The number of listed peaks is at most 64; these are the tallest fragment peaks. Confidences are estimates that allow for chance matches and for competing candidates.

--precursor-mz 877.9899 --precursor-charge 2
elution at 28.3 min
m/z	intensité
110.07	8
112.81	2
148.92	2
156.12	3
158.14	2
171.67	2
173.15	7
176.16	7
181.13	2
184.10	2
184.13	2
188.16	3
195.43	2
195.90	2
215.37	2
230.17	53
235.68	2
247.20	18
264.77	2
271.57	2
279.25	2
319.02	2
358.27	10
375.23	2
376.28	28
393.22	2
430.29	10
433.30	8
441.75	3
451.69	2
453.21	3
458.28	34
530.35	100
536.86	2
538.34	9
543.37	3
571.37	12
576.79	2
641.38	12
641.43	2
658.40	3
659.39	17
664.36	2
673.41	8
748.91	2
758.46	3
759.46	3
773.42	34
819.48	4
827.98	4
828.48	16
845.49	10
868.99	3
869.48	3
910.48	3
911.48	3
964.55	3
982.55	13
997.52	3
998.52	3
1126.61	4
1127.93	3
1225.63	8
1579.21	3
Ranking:
* [TMT6plex]-K[Succinyl]LSDHSVEPGK[TMT6plex], probability 90%
PTMs: a TMT 6/10/11-plex tag on the N-terminus, succinylation on K1 and a TMT 6/10/11-plex tag on K11
Calculated mass: 1753.9616 Da
Precursor error: +2.1 ppm
Explained intensity: 74%
Bond coverage: 10 of 10
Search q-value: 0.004
Observed mass: 1753.965 Da
Order not fixed by the main ion series: none
Marked peaks:
y1: 376.28
y2: 433.30
y3: 530.35
y4: 659.39
y5: 758.46
y6: 845.49
y7: 982.55
b1: 458.28
b2: 571.37
b3: 658.40
b4: 773.42
b5: 910.48
b6: 997.52
b8: 1225.63
y1-H2O: 358.27
y4-H2O: 641.38
y7-H2O: 964.55
a1: 430.29
a2: 543.37
p-H2O^2: 868.99
p-NH3^2: 869.48
int. LSDH: 453.21
immonium H: 110.07
intact tag: 230.17
b5 iso1: 911.48
b6 iso1: 998.52

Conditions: The origin of the sample is Mus musculus. Conditions of this sample: strain: C57BL/6 background; material: tibialis anterior muscle; health: mixed: healthy and Duchenne muscular dystrophy models; time: 16 weeks of age; multiplexed genotypes: wild type, mdx, mdx52 (3 mice each); fraction: IEF fraction 55. The digestion used trypsin. The spectra come from Q Exactive, and fragmentation was by HCD.